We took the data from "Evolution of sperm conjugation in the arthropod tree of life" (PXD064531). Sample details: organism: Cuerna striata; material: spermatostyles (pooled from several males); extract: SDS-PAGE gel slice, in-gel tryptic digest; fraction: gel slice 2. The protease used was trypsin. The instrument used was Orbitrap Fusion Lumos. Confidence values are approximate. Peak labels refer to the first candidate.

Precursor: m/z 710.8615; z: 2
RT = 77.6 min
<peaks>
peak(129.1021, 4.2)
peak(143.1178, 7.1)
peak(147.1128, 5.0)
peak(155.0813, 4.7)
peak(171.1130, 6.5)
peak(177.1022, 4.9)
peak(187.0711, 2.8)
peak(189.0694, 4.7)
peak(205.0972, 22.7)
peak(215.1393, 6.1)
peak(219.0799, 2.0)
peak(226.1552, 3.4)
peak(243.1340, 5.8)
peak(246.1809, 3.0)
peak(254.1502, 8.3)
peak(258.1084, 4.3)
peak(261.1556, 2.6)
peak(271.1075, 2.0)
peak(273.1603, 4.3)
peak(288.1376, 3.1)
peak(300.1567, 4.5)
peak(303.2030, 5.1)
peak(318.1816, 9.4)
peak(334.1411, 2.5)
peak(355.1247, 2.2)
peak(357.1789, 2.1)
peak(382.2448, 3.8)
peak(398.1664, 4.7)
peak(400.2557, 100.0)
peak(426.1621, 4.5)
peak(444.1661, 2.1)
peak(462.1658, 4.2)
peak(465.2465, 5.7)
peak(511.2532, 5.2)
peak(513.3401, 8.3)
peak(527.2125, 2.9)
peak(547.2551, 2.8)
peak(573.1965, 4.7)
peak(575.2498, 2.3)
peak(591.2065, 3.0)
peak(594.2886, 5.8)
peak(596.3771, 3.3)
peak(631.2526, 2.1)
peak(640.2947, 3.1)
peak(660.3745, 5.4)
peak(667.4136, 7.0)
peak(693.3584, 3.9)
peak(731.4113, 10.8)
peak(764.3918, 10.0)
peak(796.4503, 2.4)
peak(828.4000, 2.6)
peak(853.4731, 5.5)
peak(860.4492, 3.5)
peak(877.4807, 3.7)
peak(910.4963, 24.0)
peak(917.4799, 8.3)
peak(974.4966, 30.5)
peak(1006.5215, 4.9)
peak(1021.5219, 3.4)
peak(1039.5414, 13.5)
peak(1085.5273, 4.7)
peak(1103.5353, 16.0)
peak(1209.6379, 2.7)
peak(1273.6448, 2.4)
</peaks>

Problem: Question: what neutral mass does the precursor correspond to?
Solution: The value is 1419.708 Da, the product of (m/z − 1.00728) and 2.

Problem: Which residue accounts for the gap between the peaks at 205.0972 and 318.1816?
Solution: The interval measures 113.0844 and matches leucine or isoleucine (L/I), residue mass 113.0841.

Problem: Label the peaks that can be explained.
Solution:
147.1128 → y1 +K
246.1809 → y2 +V
303.2030 → y3 +G
400.2557 → y4 +P
513.3401 → y5 +I
660.3745 → y6 +M[+15.9949]
731.4113 → y7 +A
860.4492 → y8 +E
917.4799 → y9 +G
974.4966 → y10 +G
1103.5353 → y11 +E
1273.6448 → y13 +GL
205.0972 → b2 +FG
318.1816 → b3 +L
129.1021 → y1-H2O
382.2448 → y4-H2O
596.3771 → y6-CH4SO
667.4136 → y7-CH4SO
796.4503 → y8-CH4SO
853.4731 → y9-CH4SO
910.4963 → y10-CH4SO
1039.5414 → y11-CH4SO
1085.5273 → y11-H2O
177.1022 → a2
143.1178 → GL-CO internal
155.0813 → PG internal
171.1130 → GL internal
187.0711 → EG internal
215.1393 → LE-CO internal
219.0799 → AM[+15.9949] internal
243.1340 → LE internal
254.1502 → PGV internal
258.1084 → GEA internal
300.1567 → GLE internal
357.1789 → GLEG internal

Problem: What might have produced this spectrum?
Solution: FGLEGGEAM[+15.9949]IPGVK, 99%
Apparently also in the isolation window: MGVQEIAVEGFNK/2 at m/z 711.36, with b2 189.0694, y2 261.1556, b3 288.1376, y4 465.2465, y5 594.2886, y6 693.3584, y7 764.3918, y8 877.4807, y9 1006.5215